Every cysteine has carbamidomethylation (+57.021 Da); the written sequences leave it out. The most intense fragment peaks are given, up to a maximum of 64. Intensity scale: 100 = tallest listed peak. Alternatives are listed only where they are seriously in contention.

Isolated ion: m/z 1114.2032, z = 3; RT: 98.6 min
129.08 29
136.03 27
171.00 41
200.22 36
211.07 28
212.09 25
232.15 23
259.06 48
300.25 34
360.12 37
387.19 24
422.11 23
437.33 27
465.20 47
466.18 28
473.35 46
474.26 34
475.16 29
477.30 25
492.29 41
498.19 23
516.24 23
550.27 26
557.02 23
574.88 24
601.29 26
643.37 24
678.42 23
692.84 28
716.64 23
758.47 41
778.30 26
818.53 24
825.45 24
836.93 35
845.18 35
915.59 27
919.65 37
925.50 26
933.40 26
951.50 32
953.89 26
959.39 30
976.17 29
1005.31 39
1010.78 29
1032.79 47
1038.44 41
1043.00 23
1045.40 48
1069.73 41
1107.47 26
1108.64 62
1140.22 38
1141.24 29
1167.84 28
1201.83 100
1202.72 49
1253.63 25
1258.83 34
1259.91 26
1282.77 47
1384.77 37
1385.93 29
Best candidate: EGAEEYVFYDGPPFANGLPHYGHLLTGYVK
Estimated confidence: 60%
Measured neutral mass: 3339.588 Da
Annotation: 1384.77 y12 | 692.84 y12++ | 557.02 y15+++ | 1069.73 y20++ | 387.19 b4 | 516.24 b5 | 778.30 b7 | 836.93 b15++ | 959.39 b26+++ | 1032.79 b28+++ | 129.08 y1-H2O | 550.27 y5-NH3 | 498.19 b5-H2O | 925.50 b8 or b25+++ | 136.03 imm. Y | 1385.93 y12 isotope

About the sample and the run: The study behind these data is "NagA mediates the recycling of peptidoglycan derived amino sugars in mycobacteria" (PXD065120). Organism: Mycolicibacterium smegmatis. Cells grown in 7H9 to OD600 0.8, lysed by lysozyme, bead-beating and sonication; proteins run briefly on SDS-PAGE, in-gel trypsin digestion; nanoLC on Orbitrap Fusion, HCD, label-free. Recorded for this sample: material: whole cells; medium: Middlebrook 7H9; time: mid-exponential phase (OD600 0.8); genotype: nagA deletion mutant. Digestion enzyme: trypsin. MS/MS acquired on Orbitrap Fusion. Fragment masses are of low resolution, good to about 0.5 m/z.